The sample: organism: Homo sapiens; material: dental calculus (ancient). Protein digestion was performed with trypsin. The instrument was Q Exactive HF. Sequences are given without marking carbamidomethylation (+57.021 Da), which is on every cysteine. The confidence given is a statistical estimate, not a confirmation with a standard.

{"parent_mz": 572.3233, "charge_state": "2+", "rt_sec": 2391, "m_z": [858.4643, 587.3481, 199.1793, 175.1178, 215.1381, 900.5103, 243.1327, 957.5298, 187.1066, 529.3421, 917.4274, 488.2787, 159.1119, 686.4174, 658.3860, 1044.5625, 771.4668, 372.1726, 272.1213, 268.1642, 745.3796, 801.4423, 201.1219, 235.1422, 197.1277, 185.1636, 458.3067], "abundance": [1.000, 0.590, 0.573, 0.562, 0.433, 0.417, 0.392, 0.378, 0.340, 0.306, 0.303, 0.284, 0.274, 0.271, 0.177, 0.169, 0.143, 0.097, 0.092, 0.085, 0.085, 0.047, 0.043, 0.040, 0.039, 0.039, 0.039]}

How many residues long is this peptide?
The peptide is 11 residues long.

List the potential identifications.
1. VSVGDVVVVDR (99%)

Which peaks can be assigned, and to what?
858.46: y8 | 587.35: y5 | 175.12: y1 | 957.53: y9 | 187.11: b2 | 488.28: y4 | 159.11: a2 | 686.42: y6 | 1044.56: y10 | 272.12: internal VGD | 268.16: b3-H2O | 801.44: y7

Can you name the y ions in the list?
y1, y4, y5, y6, y7, y8, y9 and y10.

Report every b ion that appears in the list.
b2.

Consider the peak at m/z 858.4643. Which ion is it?
Ion y8 is the peak at m/z 858.4643: the last 8 residues (GDVVVVDR), charge 1+.